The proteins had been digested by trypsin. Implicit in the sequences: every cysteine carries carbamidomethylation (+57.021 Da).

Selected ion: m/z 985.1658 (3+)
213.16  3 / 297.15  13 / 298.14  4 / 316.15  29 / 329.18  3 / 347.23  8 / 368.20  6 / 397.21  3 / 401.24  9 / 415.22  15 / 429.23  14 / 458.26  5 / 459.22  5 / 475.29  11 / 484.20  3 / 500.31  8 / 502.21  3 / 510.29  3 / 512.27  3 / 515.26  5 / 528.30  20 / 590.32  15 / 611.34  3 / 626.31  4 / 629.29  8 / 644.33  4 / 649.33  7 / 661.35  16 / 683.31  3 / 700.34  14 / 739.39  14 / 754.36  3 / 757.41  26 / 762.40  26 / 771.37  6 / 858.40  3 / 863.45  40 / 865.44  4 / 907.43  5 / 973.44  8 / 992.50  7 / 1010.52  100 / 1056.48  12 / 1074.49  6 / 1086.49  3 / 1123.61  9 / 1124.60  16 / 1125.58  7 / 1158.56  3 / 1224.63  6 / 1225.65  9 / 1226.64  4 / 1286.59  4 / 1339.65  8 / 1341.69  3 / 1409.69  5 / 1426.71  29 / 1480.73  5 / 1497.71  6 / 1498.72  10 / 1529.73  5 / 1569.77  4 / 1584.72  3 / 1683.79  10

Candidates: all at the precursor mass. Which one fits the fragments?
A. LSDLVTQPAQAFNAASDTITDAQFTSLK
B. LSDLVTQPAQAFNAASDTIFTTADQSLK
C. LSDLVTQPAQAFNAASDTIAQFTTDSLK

The answer is LSDLVTQPAQAFNAASDTIFTTADQSLK, option B.

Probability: 99%
Fragment ions: 213.16: int(LV); 297.15: int(QPA); 298.14: b3-18; 316.15: b3; 329.18: int(VTQ); 347.23: y3; 368.20: int(PAQA); 401.24: a4; 415.22: int(SDLV); 429.23: b4; 458.26: y4-17; 475.29: y4; 500.31: a5; 510.29: b5-18; 515.26: int(PAQAF); 528.30: b5; 590.32: y5; 611.34: b6-18; 644.33: y6-17; 661.35: y6; 739.39: b7-18; 757.41: b7; 762.40: y7; 863.45: y8; 992.50: y9-18; 1010.52: y9; 1123.61: y10; 1124.60: b11; 1224.63: y11; 1339.65: y12; 1409.69: y13-17; 1426.71: y13; 1480.73: y14-17